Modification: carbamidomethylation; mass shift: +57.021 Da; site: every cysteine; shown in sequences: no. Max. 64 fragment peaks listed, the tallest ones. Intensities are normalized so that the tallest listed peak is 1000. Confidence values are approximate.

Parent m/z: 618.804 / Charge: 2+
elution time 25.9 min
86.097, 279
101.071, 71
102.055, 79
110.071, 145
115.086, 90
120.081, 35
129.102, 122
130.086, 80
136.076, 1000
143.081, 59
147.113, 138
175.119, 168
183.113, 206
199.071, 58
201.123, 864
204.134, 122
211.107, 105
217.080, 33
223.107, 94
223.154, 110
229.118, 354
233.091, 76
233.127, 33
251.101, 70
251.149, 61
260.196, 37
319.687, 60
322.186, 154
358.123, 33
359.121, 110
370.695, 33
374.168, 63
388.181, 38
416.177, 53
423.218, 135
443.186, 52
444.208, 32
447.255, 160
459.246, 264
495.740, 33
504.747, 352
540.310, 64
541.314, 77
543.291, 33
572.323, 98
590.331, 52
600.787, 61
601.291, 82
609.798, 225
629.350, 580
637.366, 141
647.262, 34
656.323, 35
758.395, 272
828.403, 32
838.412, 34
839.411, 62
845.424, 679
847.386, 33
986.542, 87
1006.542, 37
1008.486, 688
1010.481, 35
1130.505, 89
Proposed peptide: EVYSEGLHFR [0.99]
Source protein: Prohibitin (NEZAVI_LOCUS15161, A0A9P0HR37) | Location: 62-71 | Neutral mass: 1235.593 Da | Stretches of unproven order: E1-V2
Marked peaks: y1 = 175.12 | y2 = 322.19 | y3 = 459.25 | y4 = 572.32 | y5 = 629.35 | y6 = 758.40 | y7 = 845.42 | y7²⁺ = 423.22 | y8 = 1008.49 | y8²⁺ = 504.75 | b2 = 229.12 | y6-H2O²⁺ = 370.70 | y7-NH3 = 828.40 | y8-H2O²⁺ = 495.74 | b2-H2O = 211.11 | b3-H2O = 374.17 | b6-H2O = 647.26 | a1 = 102.06 | a2 = 201.12 | prec-H2O²⁺ = 609.80 | internal SE-H2O = 199.07 | internal SE = 217.08 | internal YS-CO = 223.11 | internal LH-CO = 223.15 | internal YS-H2O = 233.09 | internal YS = 251.10 | internal LH = 251.15 | immonium L/I = 86.10 | immonium H = 110.07 | immonium F = 120.08 | immonium Y = 136.08

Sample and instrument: The sample was obtained from Nezara viridula. The sample: material: salivary glands; sex and stage: mature female; extract: soluble protein extract, trypsin digest. The protease here was trypsin. MS instrument: Q Exactive Plus.